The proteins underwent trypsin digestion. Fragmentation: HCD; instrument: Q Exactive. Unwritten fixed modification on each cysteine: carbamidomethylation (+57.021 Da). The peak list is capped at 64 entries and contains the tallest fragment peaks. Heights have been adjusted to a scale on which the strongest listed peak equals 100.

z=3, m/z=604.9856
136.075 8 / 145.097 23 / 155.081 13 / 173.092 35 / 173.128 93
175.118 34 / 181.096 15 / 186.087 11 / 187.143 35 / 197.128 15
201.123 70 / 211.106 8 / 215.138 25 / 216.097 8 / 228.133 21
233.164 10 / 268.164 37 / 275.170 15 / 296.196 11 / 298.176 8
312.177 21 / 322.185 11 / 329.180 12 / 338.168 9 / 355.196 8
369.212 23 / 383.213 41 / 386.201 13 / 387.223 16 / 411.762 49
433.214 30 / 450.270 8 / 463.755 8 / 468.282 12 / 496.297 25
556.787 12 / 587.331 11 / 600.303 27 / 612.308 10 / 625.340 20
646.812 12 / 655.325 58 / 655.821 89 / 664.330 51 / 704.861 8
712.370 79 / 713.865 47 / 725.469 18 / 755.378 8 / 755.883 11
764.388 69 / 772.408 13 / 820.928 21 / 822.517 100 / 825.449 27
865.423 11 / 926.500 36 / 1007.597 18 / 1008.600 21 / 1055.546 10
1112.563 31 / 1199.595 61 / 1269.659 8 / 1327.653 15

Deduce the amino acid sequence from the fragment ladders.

Precursor (3+) at m/z 604.9856: neutral mass 1811.935 Da.

y-ion series, C-terminus onward, starting at 19.018 (water plus a proton):
y1 175.118: +156.100 = R
y2 312.177: +137.059 = H
y3 383.213: +71.036 = A
y4 496.297: +113.084 = L/I
y5 625.340: +129.043 = E
y6 712.370: +87.030 = S
y7 825.449: +113.079 = L/I
y8 926.500: +101.051 = T
y9 1055.546: +129.046 = E
y10 1112.563: +57.017 = G
y11 1199.595: +87.032 = S
y12 1327.653: +128.058 = Q
The gap from the last y ion to the whole peptide (MH+) is 485.29, which corresponds to an unassigned stretch

b-ion series, N-terminus onward, starting at 1.007 (a proton):
b2 173.092: +172.085 = a gap, perhaps A + T
b4 387.223: +214.131 = a gap, perhaps L/I + T

Joining the ladders at b 387.223 and y 1327.653: 99.07 = V

So far the sequence reads {172.085}{214.131}VQSGETLSELAHR, with masses in place of the unread parts. L stands for leucine or isoleucine, which have the same mass.

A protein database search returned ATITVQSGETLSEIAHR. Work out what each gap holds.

Gap 172.085 -> AT (172.085)
Gap 214.131 -> IT (214.132)
The peptide's calculated mass is 1811.938 Da.

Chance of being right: 99%
Peak identities:
y1 175.118
y2 312.177
y3 383.213
y4 496.297
y5 625.340
y6 712.370
y7 825.449
y8 926.500
y8^2+ 463.755
y9 1055.546
y10 1112.563
y10^2+ 556.787
y11 1199.595
y11^2+ 600.303
y12 1327.653
y12^2+ 664.330
y13^2+ 713.865
y14^2+ 764.388
y15^2+ 820.928
b2 173.092
b4 387.223
y12-H2O^2+ 655.325
y12-NH3^2+ 655.821
y13-H2O^2+ 704.861
y14-H2O^2+ 755.378
b2-H2O 155.081
b3-H2O 268.164
b4-H2O 369.212
b5-H2O 468.282
a2 145.097
internal-TV-CO 173.128
internal-TI-CO 187.143
internal-TI-H2O 197.128
internal-TV 201.123
internal-TI 215.138
internal-QS 216.097
internal-VQ 228.133
internal-IAH 322.185
internal-TVQ 329.180
y14-H2O^2+ 13C 755.883